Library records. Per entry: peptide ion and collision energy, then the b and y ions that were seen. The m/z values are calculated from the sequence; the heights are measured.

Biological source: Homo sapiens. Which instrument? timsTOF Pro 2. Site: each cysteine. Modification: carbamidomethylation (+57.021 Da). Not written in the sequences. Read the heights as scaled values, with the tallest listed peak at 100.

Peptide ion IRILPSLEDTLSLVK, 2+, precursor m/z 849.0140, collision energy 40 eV
446.297 86 <y4>
680.445 75 <b6>
775.456 70 <y7>
922.572 89 <b8>
1017.583 100 <y9>
1037.599 46 <b9>
1138.647 82 <b10>
1251.731 9 <b11>
1314.751 35 <y12>

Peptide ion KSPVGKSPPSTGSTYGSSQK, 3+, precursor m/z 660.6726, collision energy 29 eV
275.171 48 <y2>
412.255 65 <b4>
449.235 47 <y4>
469.277 61 <b5>
506.257 50 <y5>
648.807 50 <y13++>
669.320 86 <y6>
684.404 37 <b7>
737.880 52 <b15++>
784.881 86 <y16++>
882.942 100 <y18++>
926.458 71 <y19++>
1102.501 45 <y11>

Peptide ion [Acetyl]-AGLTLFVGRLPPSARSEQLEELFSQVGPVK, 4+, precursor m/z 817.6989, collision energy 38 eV
343.234 38 <y3>
385.208 20 <b4>
400.255 39 <y4>
479.279 44 <b9++>
498.292 51 <b5>
499.324 55 <y5>
535.821 48 <b10++>
584.348 58 <b11++>
627.382 57 <y6>
645.361 45 <b6>
714.414 100 <y7>
801.451 16 <b8>
861.483 41 <y8>
897.997 46 <b17++>
923.489 27 <y16++>
957.552 26 <b9>
962.026 39 <b18++>
974.567 28 <y9>
1002.523 52 <y18++>
1018.568 64 <b19++>
1051.050 47 <y19++>
1070.636 29 <b10>
1083.089 45 <b20++>
1099.576 28 <y20++>
1103.609 37 <y10>
1147.611 31 <b21++>
1204.153 28 <b22++>
1232.652 42 <y11>
1312.214 9 <y24++>
1321.203 25 <b24++>

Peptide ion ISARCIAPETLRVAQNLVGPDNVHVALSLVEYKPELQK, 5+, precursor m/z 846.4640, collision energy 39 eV
351.192 41 <b6++>
453.258 49 <y7++>
567.314 42 <y9++>
614.351 100 <y5>
742.446 47 <y6>
772.413 34 <b7>
808.967 25 <y14++>
833.956 88 <b15++>
877.496 47 <y15++>
890.978 55 <b16++>
905.509 38 <y7>
947.520 47 <b17++>
997.054 45 <b18++>
998.509 26 <b9>
1025.565 59 <b19++>
1034.552 29 <y8>
1090.092 36 <y19++>
1118.602 31 <y20++>
1131.605 47 <b21++>
1133.620 31 <y9>
1238.161 16 <b23++>
1246.704 34 <y10>
1333.736 38 <y11>
1517.857 6 <y13>

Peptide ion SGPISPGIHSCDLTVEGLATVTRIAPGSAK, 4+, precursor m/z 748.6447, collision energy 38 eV
355.198 49 <b4>
550.825 50 <y11++>
643.377 55 <y7>
671.396 70 <y14++>
735.917 59 <y15++>
785.452 93 <y16++>
835.975 100 <y17++>
892.517 63 <y18++>
900.526 26 <y9>
1046.523 52 <b21++>
1073.562 59 <y21++>
1142.092 61 <y22++>
1171.679 48 <y12>
1208.536 7 <b12>

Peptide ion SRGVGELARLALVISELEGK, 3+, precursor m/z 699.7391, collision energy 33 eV
333.177 53 <y3>
400.230 85 <b4>
446.261 85 <y4>
457.252 91 <b5>
586.294 77 <b6>
661.899 92 <b13++>
664.401 20 <y12++>
699.378 70 <b7>
699.919 100 <y13++>
718.441 89 <b14++>
761.957 73 <b15++>
826.478 41 <b16++>
883.020 94 <b17++>
947.541 80 <b18++>
976.052 29 <b19++>
1511.916 8 <y14>

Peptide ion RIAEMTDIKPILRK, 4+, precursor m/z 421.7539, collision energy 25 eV
303.214 40 <y2>
341.230 40 <b3>
416.298 35 <y3>
434.311 65 <y7++>
470.272 57 <b4>
491.824 75 <y8++>
529.382 19 <y4>
542.348 46 <y9++>
601.313 18 <b5>
626.435 59 <y5>
634.855 62 <b11++>
672.389 39 <y11++>
754.530 100 <y6>
817.387 30 <b7>
867.614 25 <y7>
982.641 28 <y8>